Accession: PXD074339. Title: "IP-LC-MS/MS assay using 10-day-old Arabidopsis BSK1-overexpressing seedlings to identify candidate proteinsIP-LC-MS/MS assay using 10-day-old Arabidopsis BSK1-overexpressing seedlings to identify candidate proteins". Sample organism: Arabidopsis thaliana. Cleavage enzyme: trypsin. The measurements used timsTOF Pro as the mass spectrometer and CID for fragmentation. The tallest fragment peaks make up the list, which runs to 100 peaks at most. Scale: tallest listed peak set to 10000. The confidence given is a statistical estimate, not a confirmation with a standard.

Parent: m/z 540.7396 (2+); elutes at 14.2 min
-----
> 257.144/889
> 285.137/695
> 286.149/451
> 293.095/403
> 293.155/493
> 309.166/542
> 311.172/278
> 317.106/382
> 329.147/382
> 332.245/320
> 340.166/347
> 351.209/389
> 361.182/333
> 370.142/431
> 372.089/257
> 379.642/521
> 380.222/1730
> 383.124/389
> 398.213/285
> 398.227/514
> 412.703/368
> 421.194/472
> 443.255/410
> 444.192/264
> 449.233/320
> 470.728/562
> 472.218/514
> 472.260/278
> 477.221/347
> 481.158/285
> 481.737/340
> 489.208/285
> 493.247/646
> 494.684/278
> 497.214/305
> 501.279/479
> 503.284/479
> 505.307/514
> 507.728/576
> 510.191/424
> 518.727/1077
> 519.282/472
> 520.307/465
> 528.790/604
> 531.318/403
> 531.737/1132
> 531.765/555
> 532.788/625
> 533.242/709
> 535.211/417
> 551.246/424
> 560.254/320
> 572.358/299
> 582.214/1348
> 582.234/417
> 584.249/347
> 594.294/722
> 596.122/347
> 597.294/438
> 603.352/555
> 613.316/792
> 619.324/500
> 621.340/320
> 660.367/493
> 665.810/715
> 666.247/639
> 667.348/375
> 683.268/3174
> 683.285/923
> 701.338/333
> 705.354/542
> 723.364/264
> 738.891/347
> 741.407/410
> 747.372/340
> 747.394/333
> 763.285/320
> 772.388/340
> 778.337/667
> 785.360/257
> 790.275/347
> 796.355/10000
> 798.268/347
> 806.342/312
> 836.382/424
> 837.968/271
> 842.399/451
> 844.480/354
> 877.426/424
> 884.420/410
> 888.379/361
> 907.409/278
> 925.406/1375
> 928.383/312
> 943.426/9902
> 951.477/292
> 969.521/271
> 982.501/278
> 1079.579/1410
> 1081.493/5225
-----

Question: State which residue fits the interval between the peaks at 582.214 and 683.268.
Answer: The interval measures 101.054 and matches threonine (T), residue mass 101.048.

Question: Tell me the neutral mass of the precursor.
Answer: The expression (m/z − 1.00728) × 2 evaluates to 1079.465 Da.

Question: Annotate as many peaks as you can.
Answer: [(582.214, "y4+"), (683.268, "y5+ +T"), (796.355, "y6+ +L"), (943.426, "y7+ +F"), (472.218, "y7++"), (285.137, "b2+ +HF"), (398.227, "b3+ +L"), (666.247, "y5-NH3+"), (778.337, "y6-H2O+"), (925.406, "y7-H2O+"), (257.144, "a2+"), (531.737, "p-H2O++"), (535.211, "internal-LTC[Carbamidomethyl]C[Carbamidomethyl]")]

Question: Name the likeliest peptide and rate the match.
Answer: HFLTC[Carbamidomethyl]C[Carbamidomethyl]SR (0.98)